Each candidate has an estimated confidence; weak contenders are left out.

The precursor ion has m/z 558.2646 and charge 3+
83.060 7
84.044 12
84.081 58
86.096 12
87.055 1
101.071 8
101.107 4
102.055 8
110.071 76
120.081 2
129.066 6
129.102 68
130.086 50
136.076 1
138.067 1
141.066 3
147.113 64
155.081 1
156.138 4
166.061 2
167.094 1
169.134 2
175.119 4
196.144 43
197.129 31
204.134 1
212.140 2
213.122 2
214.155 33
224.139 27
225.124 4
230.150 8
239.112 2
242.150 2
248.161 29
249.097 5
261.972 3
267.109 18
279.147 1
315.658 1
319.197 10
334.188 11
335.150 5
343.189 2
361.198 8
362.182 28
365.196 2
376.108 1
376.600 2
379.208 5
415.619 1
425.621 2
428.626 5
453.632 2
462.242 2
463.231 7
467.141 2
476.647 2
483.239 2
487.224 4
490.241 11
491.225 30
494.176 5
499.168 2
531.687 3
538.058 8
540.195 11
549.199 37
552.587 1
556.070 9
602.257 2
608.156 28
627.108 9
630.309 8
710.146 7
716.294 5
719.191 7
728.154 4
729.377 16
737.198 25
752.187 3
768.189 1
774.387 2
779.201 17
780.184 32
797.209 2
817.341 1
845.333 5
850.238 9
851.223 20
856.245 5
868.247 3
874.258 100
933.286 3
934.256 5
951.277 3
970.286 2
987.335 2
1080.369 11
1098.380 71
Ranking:
* SRGADDNEVVFH[Carbamidomethyl]NR: 0.40
Marked peaks: imm E-H2O at 84.04 | imm N at 87.06 | imm E at 102.06 | imm H at 110.07 | imm F at 120.08 | y1 at 175.12 | y4++ at 315.66 | y5++ at 365.20 | y3 at 483.24 | b5 at 487.22 | prec-NH3+++ at 552.59 | b6 at 602.26 | y4 at 630.31 | b7 at 716.29 | y5 at 729.38 | a8 at 817.34 | b8 at 845.33

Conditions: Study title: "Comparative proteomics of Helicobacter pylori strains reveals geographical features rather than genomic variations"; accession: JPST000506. Conditions of this sample: organism: Helicobacter pylori. Enzymatic digestion was performed using trypsin.